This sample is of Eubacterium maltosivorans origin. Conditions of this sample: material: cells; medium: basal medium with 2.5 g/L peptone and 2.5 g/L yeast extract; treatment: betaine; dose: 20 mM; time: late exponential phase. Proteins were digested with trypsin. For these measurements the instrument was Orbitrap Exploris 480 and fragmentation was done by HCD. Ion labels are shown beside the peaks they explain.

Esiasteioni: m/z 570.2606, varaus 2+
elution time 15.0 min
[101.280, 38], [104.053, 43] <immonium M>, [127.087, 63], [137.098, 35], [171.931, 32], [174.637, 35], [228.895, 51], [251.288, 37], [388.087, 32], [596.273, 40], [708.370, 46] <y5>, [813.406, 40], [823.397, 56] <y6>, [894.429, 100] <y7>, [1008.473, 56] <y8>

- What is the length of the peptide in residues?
  Residues: 9.

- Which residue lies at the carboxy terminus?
  Arginine (R)

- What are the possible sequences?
  MNADLQEYR
Match probability: 99%

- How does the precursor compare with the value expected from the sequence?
  The computed m/z is 570.2611; the error is therefore -0.9 ppm.